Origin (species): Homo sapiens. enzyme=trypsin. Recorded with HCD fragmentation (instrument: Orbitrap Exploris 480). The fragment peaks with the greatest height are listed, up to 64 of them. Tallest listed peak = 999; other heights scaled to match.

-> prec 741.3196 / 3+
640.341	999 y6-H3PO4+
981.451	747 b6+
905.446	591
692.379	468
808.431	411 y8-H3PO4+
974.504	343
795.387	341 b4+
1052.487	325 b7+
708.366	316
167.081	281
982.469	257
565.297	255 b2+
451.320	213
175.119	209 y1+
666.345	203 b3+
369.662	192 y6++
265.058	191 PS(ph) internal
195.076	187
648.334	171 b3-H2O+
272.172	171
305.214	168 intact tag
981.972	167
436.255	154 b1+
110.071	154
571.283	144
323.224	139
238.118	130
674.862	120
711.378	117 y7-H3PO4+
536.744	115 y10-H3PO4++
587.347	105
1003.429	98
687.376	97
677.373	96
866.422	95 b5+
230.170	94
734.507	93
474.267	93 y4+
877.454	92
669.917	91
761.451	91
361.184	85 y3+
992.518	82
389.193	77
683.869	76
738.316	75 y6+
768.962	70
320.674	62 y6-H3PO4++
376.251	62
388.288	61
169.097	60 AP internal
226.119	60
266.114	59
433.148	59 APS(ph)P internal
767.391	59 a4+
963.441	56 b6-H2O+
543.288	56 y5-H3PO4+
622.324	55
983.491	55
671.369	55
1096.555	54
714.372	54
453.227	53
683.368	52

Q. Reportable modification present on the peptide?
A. Yes, as follows: a TMTpro tag on the N-terminus, phosphorylation on S9 and phosphorylation on S13.

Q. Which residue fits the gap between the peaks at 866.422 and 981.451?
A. Taking the difference yields 115.029, in agreement with aspartate (D), residue mass 115.027.

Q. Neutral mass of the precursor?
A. Take the m/z, subtract 1.00728, multiply what remains by 3, and you get 2220.937 Da.

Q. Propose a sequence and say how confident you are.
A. (tmtpro)-METEADAPS(ph)PAPS(ph)LGER, 99%

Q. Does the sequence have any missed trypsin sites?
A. There are none.